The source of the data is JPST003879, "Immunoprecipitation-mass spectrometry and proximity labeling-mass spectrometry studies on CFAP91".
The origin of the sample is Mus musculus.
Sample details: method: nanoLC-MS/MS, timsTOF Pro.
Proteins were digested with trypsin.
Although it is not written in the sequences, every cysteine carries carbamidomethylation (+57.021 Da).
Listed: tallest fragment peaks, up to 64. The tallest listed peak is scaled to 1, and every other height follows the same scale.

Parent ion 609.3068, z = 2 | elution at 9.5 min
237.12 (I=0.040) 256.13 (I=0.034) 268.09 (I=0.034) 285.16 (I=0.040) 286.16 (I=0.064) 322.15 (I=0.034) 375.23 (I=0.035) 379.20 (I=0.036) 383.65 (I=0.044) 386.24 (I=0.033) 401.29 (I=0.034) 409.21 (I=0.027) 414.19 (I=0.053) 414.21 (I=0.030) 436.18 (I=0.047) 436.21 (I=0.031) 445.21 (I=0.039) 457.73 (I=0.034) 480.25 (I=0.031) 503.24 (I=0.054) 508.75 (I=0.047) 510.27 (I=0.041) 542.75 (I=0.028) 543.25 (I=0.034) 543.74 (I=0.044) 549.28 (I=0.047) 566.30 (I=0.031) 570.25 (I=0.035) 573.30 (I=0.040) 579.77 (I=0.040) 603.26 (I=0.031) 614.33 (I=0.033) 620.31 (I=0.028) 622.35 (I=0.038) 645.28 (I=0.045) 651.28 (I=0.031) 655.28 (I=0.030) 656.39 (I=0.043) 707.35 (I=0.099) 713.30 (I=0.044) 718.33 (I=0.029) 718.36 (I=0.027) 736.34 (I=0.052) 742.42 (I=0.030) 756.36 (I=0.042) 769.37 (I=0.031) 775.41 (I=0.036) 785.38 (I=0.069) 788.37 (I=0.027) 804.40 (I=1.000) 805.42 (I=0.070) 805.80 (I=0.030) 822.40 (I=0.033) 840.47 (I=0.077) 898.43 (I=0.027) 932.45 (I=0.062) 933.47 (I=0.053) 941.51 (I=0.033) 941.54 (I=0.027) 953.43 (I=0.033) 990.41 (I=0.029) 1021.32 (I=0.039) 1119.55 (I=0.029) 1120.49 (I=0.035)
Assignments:
- y4+, 549.28
- y5+, 620.31
- y6+, 707.35
- y7+, 804.40
- y8+, 932.45
- b2+, 286.16
- b3+, 414.21
- y8-H2O++, 457.73
Plausible peptides:
- VWQPSALTCR (prob. 99%)
Molecular formula: C53H84N16O15S | Bond coverage: 5 of 9 | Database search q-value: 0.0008 | Observed mass: 1216.599 Da | Order not fixed by the main ion series: V1-W2, L7-R10